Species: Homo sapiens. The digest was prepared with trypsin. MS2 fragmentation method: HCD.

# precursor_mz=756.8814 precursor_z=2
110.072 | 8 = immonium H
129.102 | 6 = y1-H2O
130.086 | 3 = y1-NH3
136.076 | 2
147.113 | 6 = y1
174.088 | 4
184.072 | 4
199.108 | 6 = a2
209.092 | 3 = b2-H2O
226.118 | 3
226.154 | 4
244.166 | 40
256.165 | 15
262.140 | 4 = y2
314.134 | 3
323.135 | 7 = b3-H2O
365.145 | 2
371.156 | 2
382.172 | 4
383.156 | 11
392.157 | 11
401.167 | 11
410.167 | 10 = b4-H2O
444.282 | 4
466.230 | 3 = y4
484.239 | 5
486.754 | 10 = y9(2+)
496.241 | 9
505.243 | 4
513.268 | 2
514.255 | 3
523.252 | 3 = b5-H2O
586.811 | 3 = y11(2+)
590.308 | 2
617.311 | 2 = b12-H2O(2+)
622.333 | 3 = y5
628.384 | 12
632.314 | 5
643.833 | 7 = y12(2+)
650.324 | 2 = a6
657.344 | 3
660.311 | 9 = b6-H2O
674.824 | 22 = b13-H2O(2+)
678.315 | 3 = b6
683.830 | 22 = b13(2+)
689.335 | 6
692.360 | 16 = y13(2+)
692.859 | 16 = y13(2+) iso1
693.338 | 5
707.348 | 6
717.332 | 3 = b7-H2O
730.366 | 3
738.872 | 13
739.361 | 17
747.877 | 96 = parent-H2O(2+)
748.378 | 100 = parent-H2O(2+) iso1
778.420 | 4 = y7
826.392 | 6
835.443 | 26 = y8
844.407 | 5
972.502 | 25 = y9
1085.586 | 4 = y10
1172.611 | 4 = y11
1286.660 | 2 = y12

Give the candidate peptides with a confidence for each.
EPNSLHGGVRGFDK
Assignment confidence: 99%

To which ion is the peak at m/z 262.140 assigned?
The peak at m/z 262.140 is the ion y2, which here means the last 2 residues (DK), charge 1+.

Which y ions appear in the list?
y1, y2, y4, y5, y7, y8, y9, y10, y11, y12 and y13.